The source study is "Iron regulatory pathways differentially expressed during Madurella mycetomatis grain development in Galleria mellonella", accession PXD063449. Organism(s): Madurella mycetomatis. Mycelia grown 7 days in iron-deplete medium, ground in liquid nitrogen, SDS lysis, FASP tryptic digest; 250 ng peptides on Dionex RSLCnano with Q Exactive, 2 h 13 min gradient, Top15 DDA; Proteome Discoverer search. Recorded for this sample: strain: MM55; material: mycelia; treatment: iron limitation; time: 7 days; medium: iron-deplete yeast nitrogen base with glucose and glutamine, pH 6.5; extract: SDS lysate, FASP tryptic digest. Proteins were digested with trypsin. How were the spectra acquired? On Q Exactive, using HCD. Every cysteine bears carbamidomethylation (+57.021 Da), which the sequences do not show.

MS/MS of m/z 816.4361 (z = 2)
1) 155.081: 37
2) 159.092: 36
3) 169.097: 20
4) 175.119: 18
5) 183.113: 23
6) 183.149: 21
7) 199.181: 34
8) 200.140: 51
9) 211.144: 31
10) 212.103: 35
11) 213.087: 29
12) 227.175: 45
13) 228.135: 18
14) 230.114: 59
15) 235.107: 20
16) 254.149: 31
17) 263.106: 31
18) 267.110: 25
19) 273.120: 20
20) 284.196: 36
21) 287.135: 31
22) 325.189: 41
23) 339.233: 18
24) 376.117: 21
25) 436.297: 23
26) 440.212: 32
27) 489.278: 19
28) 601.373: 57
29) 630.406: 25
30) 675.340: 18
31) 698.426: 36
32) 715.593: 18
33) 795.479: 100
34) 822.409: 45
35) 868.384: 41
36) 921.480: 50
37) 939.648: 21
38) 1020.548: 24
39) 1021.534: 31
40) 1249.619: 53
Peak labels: 175.119 = y_1 +R, 489.278 = y_5, 675.340 = y_7 +GE, 822.409 = y_8 +F, 921.480 = y_9 +V, 1020.548 = y_10 +V, 1249.619 = y_12 +ND, 227.175 = b_2 +LL, 284.196 = b_3 +G, 199.181 = a_2
Putative peptide: LLGVNDVVFGEVASGR (fairly high)
Formula: C72H118N20O23
Monoisotopic mass: 1630.8679 Da
Mass error: -6.3 ppm
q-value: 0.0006
Protein match: Brevianamide F synthase (MMYC01_209074, A0A175VWF0)
Neutral mass: 1630.858 Da
Order not fixed by the main ion series: N5-D6, G10-E11, V12-G15